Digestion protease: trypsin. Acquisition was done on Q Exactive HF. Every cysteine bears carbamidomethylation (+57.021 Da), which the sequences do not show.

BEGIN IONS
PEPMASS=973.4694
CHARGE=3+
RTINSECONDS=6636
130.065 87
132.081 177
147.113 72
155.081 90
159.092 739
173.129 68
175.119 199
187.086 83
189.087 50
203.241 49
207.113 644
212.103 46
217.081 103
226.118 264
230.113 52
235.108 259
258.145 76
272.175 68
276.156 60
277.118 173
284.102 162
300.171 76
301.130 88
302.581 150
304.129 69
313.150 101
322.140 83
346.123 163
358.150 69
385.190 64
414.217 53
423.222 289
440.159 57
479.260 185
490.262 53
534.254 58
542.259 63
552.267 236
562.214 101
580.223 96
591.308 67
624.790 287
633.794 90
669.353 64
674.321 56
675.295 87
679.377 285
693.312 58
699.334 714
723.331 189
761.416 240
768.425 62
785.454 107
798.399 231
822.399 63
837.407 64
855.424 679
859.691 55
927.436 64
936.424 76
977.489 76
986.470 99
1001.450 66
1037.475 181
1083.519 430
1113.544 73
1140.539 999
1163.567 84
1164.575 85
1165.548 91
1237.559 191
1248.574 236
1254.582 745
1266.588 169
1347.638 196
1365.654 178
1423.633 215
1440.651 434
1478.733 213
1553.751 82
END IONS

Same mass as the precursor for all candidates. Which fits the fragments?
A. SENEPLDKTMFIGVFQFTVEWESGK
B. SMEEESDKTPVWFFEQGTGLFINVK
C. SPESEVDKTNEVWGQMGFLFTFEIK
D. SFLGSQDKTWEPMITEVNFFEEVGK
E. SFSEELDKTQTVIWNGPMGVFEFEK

Answer: E, SFSEELDKTQTVIWNGPMGVFEFEK.

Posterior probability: 99%
Peak annotations: y10 = 1140.539, y11 = 1254.582, imm(W) = 159.092, y5 = 699.334, y7 = 855.424, a2 = 207.113, y12 = 1440.651, y9 = 1083.519, y3 = 423.222, b11-H2O^2 = 624.790, b2 = 235.108, b22^2 = 1248.574, y4 = 552.267, y6 = 798.399, y12-NH3 = 1423.633, b13 = 1478.733, b12-H2O = 1347.638, y11-NH3 = 1237.559, b9 = 1037.475, b12 = 1365.654, int(FE) = 277.118, b11 = 1266.588, int(SEE) = 346.123, int(SE) = 217.081, b5-H2O = 562.214, y8 = 986.470, b5 = 580.223, b10 = 1165.548, b11^2 = 633.794, int(GP) = 155.081, int(WN) = 301.130, b6-H2O = 675.295, b3 = 322.140, y13 = 1553.751, int(IW) = 300.171, b8 = 936.424, y2-H2O = 258.145, y19^2 = 1113.544, y1 = 147.113, int(WNG) = 358.150, b3-H2O = 304.129, int(IW-CO) = 272.175, int(PMGV) = 385.190, y7-H2O = 837.407, y9^2 = 542.259, y2 = 276.156, b6 = 693.312, y4-H2O = 534.254, b12-H2O^2 = 674.321, int(IWN) = 414.217, int(TQ) = 230.113, int(SE-CO) = 189.087, int(TQ-H2O) = 212.103